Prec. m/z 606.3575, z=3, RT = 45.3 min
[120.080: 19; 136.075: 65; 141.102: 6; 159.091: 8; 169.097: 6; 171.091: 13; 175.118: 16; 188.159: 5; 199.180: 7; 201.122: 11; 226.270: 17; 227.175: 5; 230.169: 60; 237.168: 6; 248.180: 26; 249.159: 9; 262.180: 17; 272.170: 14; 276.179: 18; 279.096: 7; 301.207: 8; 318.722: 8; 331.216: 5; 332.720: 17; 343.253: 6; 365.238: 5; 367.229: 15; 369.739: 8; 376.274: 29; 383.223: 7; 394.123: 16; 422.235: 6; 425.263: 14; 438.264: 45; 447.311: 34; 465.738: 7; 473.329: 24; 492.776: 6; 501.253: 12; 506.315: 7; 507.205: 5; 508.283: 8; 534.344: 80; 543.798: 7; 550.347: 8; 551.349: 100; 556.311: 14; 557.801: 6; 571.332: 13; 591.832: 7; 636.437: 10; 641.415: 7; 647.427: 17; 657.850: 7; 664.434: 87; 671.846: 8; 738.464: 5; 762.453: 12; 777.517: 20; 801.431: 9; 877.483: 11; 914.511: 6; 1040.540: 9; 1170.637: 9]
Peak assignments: 376.274 (y1), 301.207 (b1), 551.349 (b3), 276.179 (b3(2+)), 664.434 (b4), 332.720 (b4(2+)), 777.517 (b5), 383.223 (y4-17(2+)), 636.437 (a4), 136.075 (imm(Y)), 230.169 (tag ion)
Candidate sequences:
  [+229.1629]-ALHLLEEYRSK[+229.1629] 0.75
Neutral mass: 1816.051 Da

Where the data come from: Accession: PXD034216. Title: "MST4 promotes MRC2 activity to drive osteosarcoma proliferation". Taxonomy: Homo sapiens. Recorded for this sample: strain: SaOS-2; material: osteosarcoma cells; tmt mix: MST4 overexpression and empty vector control, three replicates each. Proteins were cut into peptides with trypsin. Precursors were fragmented using HCD; instrument: Orbitrap Fusion.